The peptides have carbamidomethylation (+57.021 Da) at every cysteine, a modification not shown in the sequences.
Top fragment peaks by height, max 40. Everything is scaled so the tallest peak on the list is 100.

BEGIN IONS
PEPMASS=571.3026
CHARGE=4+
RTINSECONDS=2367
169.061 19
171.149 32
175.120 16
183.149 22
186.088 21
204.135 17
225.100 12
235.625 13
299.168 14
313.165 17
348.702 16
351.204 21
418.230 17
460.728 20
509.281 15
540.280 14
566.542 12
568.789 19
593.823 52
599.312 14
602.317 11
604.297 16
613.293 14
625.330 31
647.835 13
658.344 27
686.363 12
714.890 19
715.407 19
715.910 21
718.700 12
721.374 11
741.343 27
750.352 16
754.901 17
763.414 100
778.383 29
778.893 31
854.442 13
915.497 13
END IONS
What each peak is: 418.23 y4 | 604.30 y6 | 741.34 y7 | 854.44 y8 | 540.28 y10^2 | 568.79 y11^2 | 625.33 y12^2 | 613.29 b5 | 750.35 b6 | 460.73 b8^2 | 602.32 b11^2 | 714.89 b13^2
Best candidate: [+26.0157]-KAEEEHLGILGPQLHADVGDK, probability 70%
Observed mass: 2281.181 Da

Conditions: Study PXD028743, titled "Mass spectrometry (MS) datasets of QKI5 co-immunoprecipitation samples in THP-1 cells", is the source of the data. This one is from Homo sapiens. Peptides were generated by digestion with trypsin. Instrument and fragmentation method: Q Exactive, HCD.